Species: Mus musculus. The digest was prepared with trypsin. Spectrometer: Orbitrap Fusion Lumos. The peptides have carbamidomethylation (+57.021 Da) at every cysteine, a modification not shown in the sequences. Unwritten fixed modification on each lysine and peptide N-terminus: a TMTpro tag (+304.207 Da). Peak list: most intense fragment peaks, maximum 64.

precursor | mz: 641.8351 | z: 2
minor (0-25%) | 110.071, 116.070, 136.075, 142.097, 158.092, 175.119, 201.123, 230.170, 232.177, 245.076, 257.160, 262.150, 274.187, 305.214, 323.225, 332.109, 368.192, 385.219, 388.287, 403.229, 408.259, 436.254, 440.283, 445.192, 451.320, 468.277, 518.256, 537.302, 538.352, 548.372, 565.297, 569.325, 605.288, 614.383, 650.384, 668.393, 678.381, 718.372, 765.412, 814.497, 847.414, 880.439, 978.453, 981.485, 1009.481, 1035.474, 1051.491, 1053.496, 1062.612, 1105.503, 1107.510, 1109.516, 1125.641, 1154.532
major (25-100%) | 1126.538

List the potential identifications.
#1 MVTEDEVR (98%)

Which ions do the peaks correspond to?
y(1)	175.119
y(2)	274.187
y(3)	403.229
y(4)	518.256
y(7)	847.414
b(1)	436.254
b(4)	765.412
b(5)	880.439
b(6)	1009.481
y(1)-NH3	158.092
y(2)-NH3	257.160
y(3)-H2O	385.219
a(1)	408.259
a(6)	981.485
internal VTED	445.192
intact tag	305.214

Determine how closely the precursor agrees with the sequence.
Expected m/z 641.8352; deviation -0.2 ppm.

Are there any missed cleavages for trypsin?
No site was missed.

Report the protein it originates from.
Large ribosomal subunit protein mL39 (Mrpl39, Q9JKF7), residues 320 to 327.

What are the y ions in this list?
y1, y2, y3, y4 and y7.